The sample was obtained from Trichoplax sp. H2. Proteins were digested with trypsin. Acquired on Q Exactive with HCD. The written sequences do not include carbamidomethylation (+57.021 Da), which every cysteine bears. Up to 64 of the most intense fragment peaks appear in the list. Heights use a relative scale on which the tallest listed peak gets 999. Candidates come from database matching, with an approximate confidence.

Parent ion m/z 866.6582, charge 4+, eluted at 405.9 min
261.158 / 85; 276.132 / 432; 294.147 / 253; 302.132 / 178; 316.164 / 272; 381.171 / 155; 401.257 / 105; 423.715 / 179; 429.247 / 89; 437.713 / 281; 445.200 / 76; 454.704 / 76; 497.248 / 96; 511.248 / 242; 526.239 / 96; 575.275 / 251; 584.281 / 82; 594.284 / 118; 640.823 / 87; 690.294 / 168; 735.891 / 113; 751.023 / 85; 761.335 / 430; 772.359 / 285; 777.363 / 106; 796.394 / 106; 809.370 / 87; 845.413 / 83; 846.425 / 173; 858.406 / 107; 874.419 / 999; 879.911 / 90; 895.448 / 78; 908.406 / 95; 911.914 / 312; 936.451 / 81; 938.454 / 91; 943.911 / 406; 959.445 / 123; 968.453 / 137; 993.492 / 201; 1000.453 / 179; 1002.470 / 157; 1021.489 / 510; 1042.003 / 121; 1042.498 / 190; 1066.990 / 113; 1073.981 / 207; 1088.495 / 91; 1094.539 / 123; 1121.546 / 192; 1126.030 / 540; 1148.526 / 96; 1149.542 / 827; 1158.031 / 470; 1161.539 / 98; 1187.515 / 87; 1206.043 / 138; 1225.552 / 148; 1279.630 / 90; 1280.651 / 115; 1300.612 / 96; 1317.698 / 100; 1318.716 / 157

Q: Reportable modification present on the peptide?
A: Yes. On the peptide: oxidation on M15 and oxidation on M29.

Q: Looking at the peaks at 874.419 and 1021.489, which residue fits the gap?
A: Here the gap is 147.070, a match for phenylalanine (F) with its residue mass of 147.068.

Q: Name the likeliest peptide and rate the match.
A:
#1 FRCPEALFQPAFLGM[Oxidation]ESAGIHETTYNSVM[Oxidation]K	99%

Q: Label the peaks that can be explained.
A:
261.158,internal LF
276.132,internal FQ
294.147,y2
316.164,internal PAF
381.171,b6^2
429.247,internal PAFL
437.713,b7^2
511.248,b8^2
575.275,b9^2
594.284,y5
690.294,b5
761.335,b6
772.359,y21^3
777.363,y14^2
846.425,a7
858.406,y7
874.419,b7
895.448,y8-CH4SO
911.914,y17-CH4SO^2
943.911,y17^2
959.445,y8
968.453,y26^3
993.492,a8
1000.453,y18^2
1021.489,b8
1073.981,y19^2
1088.495,y9
1121.546,a9
1126.030,y21-CH4SO^2
1149.542,b9
1158.031,y21^2
1225.552,y10
1300.612,b11-NH3

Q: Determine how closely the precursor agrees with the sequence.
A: The calculated value is m/z 866.6584, and the resulting error is -0.3 ppm.

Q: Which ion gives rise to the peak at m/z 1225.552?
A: m/z: 1225.552 | Ion: y10 | Description: the last 10 residues (HETTYNSVMK), charge 1+